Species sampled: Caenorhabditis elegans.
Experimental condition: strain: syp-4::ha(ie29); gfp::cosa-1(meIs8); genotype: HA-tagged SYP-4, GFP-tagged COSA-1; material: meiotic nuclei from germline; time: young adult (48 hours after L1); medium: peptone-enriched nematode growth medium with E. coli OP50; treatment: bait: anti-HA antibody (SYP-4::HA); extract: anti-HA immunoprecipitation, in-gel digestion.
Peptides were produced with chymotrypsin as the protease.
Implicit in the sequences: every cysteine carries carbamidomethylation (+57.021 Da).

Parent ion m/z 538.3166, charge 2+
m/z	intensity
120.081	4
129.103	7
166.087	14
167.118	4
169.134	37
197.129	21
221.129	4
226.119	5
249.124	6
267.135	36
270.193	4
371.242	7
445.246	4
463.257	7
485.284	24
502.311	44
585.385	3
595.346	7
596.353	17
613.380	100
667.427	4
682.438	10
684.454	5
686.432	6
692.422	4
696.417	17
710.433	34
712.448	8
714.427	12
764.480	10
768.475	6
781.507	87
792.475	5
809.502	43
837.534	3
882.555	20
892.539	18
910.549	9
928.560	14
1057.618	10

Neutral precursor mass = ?
1074.619 Da, i.e. (m/z − 1.00728) × 2.

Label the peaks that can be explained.
120.08 is immonium F, 166.09 is y(1), 169.13 is internal PV-CO, 197.13 is internal PV, 249.12 is y(2)-H2O, 267.14 is y(2), 270.19 is b(2), 371.24 is b(3), 445.25 is y(4)-H2O, 463.26 is y(4), 485.28 is b(4), 585.39 is a(5), 596.35 is b(5)-NH3, 613.38 is b(5), 682.44 is a(6), 692.42 is b(6)-H2O, 710.43 is b(6), 781.51 is a(7), 792.48 is b(7)-NH3, 809.50 is b(7), 882.56 is a(8), 892.54 is b(8)-H2O, 910.55 is b(8)

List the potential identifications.
1) RLTNKPVTF: high

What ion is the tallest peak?
It is b(5) at m/z 613.380: the first 5 residues (RLTNK), charge 1+.

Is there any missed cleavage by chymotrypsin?
It contains 1, located after L2.